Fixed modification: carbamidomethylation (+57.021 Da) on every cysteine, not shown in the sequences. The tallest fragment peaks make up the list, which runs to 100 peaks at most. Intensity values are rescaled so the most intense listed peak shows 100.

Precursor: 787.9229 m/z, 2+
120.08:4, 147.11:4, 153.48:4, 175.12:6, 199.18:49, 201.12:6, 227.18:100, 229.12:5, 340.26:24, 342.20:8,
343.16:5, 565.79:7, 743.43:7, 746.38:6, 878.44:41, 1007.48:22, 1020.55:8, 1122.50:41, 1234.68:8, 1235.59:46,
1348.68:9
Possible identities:
1. ILILDEPTNYLDR, confident, 99%
PTMs: none
Formula: C71H115N17O23
Share of listed intensity explained: 87%
Cleavages seen: 6 of 12
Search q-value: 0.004
Peptide ends: one end was not made by the enzyme
Stretches of unproven order: P7-D12
Peak annotations: 175.12 y1, 878.44 y7, 1007.48 y8, 1122.50 y9, 1235.59 y10, 1348.68 y11, 227.18 b2, 340.26 b3, 199.18 a2, 201.12 internal-LD-CO, 229.12 internal-LD, 342.20 internal-ILD

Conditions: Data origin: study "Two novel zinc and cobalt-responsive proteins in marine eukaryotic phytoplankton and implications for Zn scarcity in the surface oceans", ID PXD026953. The sample: organism: Thalassiosira pseudonana; strain: CCMP1335; material: whole cells; treatment: zinc added (no cobalt); time: log phase; medium: EDTA-buffered trace metal seawater medium. Peptides were generated by digestion with trypsin. The data come from Q Exactive.